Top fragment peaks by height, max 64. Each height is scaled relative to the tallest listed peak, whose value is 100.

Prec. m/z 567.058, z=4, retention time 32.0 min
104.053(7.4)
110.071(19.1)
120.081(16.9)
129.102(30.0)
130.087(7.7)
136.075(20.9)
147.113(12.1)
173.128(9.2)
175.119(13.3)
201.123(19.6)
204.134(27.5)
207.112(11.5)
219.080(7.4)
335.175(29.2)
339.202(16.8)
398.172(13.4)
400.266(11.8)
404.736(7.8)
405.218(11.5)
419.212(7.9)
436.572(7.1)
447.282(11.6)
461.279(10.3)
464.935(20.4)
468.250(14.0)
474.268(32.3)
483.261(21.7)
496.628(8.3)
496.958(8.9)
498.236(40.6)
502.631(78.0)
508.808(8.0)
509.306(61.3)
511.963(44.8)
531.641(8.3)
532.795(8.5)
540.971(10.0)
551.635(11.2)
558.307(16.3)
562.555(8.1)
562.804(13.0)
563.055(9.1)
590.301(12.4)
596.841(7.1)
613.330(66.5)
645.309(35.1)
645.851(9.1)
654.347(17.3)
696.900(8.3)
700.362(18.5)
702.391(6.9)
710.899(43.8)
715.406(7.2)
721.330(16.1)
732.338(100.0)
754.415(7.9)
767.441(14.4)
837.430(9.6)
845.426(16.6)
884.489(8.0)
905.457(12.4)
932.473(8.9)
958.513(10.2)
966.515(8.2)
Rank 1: VRLEDSHKVKDLLSFYMGK
Confidence: 99%
Modified residues: none | Chemical formula: C102H165N27O29S | Monoisotopic mass: 2264.1987 Da | Explained intensity: 65% | Bonds covered: 14 of 18 | Source protein: DNA topoisomerase (ATP-hydrolyzing) (Amuc_1194, B2URD4) | Species: Akkermansia muciniphila | Neutral mass: 2264.203 Da | Order taken from the database: V1-D5
Peak assignments:
  104.053 imm(M)
  110.071 imm(H)
  120.081 b2-NH3++
  129.102 y1-H2O+
  130.087 y1-NH3+
  136.075 imm(Y)
  147.113 y1+
  173.128 internal LS-CO
  201.123 internal LS
  204.134 y2+
  335.175 y3+
  398.172 internal SFY
  419.212 b7++
  436.572 b11+++
  461.279 internal LLSF
  474.268 b12+++
  483.261 b8++
  498.236 y4+
  511.963 b13+++
  532.795 b9++
  540.971 b14+++
  551.635 y14+++
  562.555 precursor-H2O++++
  562.804 precursor-NH3++++
  563.055 precursor-NH3++++ isotope
  596.841 b10++
  613.330 b5+
  645.309 y5+
  645.851 b11-NH3++
  700.362 b6+
  702.391 b12-NH3++
  710.899 b12++
  732.338 y6+
  767.441 b13++
  837.430 b7+
  845.426 y7+
  884.489 b15++
  958.513 y8+

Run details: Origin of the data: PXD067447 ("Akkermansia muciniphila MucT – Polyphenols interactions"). organism=Akkermansia muciniphila ATCC BAA-835. Conditions of this sample: strain: MucT (ATCC BAA-835); material: cells; medium: basal medium; treatment: vehicle control; time: 12 h. The proteins underwent trypsin digestion. Precursors were fragmented using HCD; instrument: Orbitrap Exploris 480.